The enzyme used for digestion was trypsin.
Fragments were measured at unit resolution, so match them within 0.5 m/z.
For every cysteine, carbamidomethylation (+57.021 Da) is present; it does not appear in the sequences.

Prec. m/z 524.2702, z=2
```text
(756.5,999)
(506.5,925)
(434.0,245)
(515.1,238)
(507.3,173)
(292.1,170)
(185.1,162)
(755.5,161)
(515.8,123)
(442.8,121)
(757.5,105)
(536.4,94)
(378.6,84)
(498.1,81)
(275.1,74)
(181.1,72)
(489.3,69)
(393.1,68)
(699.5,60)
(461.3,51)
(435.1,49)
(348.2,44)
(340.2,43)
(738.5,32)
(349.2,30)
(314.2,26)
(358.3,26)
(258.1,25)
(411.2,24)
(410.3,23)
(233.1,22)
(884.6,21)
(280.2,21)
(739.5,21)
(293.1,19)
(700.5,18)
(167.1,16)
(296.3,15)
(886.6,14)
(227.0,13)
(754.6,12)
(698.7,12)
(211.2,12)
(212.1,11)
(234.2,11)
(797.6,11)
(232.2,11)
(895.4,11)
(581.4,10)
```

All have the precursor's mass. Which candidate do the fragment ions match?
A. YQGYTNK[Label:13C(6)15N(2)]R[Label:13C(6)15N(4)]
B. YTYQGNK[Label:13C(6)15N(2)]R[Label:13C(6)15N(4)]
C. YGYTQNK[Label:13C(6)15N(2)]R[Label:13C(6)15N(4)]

Choice A (YQGYTNK[Label:13C(6)15N(2)]R[Label:13C(6)15N(4)]). The counts of b and y ions that match are 10 for A, 4 for B and 4 for C.

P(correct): 99%
Ion assignments: y1+ at 185.1, b2-NH3+ at 275.1, b2+ at 292.1, y6++ at 378.6, y7-H2O++ at 434.0, y7++ at 442.8, precursor-H2O++ at 515.1, y4+ at 536.4, y5+ at 699.5, y5+ iso1 at 700.5, y6-H2O+ at 738.5, y6+ at 756.5, y6+ iso1 at 757.5, y7+ at 884.6